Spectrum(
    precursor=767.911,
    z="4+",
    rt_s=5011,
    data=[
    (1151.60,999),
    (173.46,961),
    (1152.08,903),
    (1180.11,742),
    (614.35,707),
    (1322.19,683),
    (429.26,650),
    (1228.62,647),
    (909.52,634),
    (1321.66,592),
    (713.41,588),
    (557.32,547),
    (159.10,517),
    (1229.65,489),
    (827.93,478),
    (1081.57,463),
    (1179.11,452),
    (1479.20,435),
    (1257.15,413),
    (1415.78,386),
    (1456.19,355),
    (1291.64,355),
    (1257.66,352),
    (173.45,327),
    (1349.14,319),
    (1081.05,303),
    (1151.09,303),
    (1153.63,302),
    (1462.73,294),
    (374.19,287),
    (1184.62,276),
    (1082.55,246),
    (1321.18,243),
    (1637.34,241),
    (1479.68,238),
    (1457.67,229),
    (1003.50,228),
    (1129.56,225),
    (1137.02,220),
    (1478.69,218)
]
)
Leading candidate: KWPQGVVPQPPPSTPATTEITTTPERPR
Probability correct: 90%
Calculated monoisotopic mass: 3067.6091 Da
Intensity explained: 36%
Backbone bonds with an ion: 9 of 27
Protein: Multifunctional protein CAD (Cad, B2RQC6)
Organism: Mus musculus
Measured neutral mass: 3067.615 Da
Peak identities: 159.10 = z1 | 429.26 = c3 | 557.32 = c4 | 614.35 = c5 | 713.41 = c6 | 827.93 = z15++ | 909.52 = c8 | 1081.05 = z20++ | 1129.56 = z21++ | 1179.11 = z22++ | 1257.15 = z24++ | 1321.18 = z25++ | 1415.78 = c13 | 1462.73 = z27++

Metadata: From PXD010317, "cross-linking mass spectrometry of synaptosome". The sample was prepared from Mus musculus. Sample conditions: run type: fraction series; strain: C57BL/6; material: cerebellum; extract: synaptosome fraction; treatment: DSSO cross-linking; fraction: SCX fraction 17. The digestion used trypsin. The spectra come from LTQ Orbitrap Elite, and fragmentation was by ETD.